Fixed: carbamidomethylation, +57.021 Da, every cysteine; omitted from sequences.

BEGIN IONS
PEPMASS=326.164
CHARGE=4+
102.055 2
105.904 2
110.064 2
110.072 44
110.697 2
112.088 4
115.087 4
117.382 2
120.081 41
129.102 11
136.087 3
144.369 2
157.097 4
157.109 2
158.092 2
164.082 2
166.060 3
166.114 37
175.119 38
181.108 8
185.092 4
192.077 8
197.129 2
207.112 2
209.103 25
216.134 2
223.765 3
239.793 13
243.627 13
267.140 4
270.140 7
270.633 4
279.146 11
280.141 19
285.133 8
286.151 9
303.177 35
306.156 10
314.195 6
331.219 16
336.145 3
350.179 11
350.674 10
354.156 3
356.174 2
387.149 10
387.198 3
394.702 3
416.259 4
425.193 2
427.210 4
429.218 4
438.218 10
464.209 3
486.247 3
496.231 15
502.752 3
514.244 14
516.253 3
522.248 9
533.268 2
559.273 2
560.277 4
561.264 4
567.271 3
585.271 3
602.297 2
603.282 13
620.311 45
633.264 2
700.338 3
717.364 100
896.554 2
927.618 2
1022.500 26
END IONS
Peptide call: AAHFSAPSSDRR
Certainty: secure
Other contenders: none close
Chemical formula: C54H84N20O18
Calculated monoisotopic mass: 1300.6272 Da
Explained intensity: 76%
Protein: KOW domain-containing protein (BJF96_g7951, A0A2J8DRD2)
Interpreted peaks: 717.364: y6 | 620.311: y5 | 110.072: immonium H | 120.081: immonium F | 175.119: y1 | 166.114: y2^2+ | 1022.500: y9 | 209.103: int(AH) | 280.141: b3 | 331.219: y2 | 496.231: b5-H2O | 514.244: b5 | 239.793: y6^3+ | 603.282: y5-NH3 | 350.179: y6-H2O^2+ | 387.149: int(PSSD) | 350.674: y6-NH3^2+ | 438.218: y8^2+ | 181.108: int(AH-CO) | 285.133: int(HF) | 314.195: y2-NH3 | 267.140: y4^2+ | 427.210: b4 | 115.087: a2 | 185.092: int(PS) | 429.218: y3-NH3 | 157.097: int(PS-CO) | 112.088: immonium R-NH3 | 387.198: y10^3+ | 516.253: y4-NH3 | 486.247: a5 | 700.338: y6-NH3 | 585.271: b6 | 394.702: y7^2+ | 502.752: y9-H2O^2+ | 567.271: b6-H2O | 602.297: y5-H2O | 157.109: y1-H2O | 356.174: int(AHF) | 158.092: y1-NH3

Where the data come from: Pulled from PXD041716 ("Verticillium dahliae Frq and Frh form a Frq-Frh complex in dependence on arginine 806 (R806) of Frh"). The sample comes from Verticillium dahliae JR2. The study tests whether the clock proteins Frq and Frh of the plant pathogenic fungus Verticillium dahliae form a complex, and whether this depends on arginine 806 of Frh. GFP pull-downs from strains expressing Frh-GFP or Frh(R806H)-GFP were compared with a wild-type control carrying free GFP, in three biological replicates. Recorded for this sample: strain: JR2; material: mycelium; medium: simulated xylem medium; time: 2 days; extract: GFP pull-down eluate. Cleavage enzyme: trypsin. Spectra were acquired on Q Exactive HF. The software merged each recognised isotope cluster into one peak at charge 1.